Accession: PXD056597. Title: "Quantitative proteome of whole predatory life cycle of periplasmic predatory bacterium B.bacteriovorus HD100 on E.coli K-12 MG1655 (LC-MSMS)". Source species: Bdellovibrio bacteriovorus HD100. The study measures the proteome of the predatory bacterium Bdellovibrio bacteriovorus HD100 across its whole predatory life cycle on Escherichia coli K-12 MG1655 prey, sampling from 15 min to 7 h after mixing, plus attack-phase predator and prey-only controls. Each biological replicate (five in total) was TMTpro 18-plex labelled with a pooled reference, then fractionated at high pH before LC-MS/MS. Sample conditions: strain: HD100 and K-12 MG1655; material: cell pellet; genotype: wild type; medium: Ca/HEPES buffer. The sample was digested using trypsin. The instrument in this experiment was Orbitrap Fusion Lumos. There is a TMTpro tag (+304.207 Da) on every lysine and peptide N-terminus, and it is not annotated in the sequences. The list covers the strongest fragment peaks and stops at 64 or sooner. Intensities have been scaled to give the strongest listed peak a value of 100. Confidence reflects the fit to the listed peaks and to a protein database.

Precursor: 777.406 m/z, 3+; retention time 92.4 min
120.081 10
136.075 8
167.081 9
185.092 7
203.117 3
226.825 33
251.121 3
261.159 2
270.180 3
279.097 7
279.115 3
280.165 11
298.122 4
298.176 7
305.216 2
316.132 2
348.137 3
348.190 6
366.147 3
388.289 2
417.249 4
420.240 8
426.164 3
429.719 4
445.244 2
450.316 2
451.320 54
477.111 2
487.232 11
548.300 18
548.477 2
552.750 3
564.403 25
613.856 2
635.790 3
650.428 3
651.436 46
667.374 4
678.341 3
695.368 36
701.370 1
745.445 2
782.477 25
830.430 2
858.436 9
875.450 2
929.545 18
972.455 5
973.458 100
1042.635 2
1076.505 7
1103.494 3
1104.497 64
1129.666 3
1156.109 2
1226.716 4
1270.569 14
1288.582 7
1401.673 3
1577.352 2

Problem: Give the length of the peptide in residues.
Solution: Number of residues: 14.

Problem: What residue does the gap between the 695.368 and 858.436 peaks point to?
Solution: They sit 163.068 apart, and that matches tyrosine (Y) (residue mass 163.063).

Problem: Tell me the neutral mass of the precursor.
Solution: 2329.196 Da. Working: subtract the proton mass 1.00728 from the m/z, then multiply by 3.

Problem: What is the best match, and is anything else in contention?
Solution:
1. DQFYDMPSLFMSLK | 99%

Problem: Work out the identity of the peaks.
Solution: 120.081 (immonium F); 136.075 (immonium Y); 167.081 (internal-PS-H2O); 185.092 (internal-PS); 251.121 (internal-FM-CO); 261.159 (internal-LF); 279.097 (internal-YD); 279.115 (internal-FM); 280.165 (internal-PSL-H2O); 298.122 (internal-MPS-H2O); 298.176 (internal-PSL); 305.216 (tag ion); 316.132 (internal-MPS); 348.137 (internal-FMS-H2O); 348.190 (internal-SLF); 366.147 (internal-FMS); 420.240 (b1); 426.164 (internal-FYD); 445.244 (internal-PSLF); 451.320 (y1); 548.300 (b2); 564.403 (y2); 613.856 (y8++); 651.436 (y3); 667.374 (a3); 678.341 (b3-NH3); 695.368 (b3); 782.477 (y4); 858.436 (b4); 929.545 (y5); 973.458 (b5); 1042.635 (y6); 1076.505 (a6); 1104.497 (b6); 1129.666 (y7); 1226.716 (y8); 1270.569 (b8-H2O); 1288.582 (b8); 1401.673 (b9)

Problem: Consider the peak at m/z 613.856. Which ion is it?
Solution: The identity of the m/z 613.856 peak is y8++: the last 8 residues (PSLFMSLK), charge 2+.

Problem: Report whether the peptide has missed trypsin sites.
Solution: None present.

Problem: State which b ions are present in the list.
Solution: b1, b2, b3, b4, b5, b6, b8 and b9.

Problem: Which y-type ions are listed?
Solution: y1, y2, y3, y4, y5, y6, y7 and y8.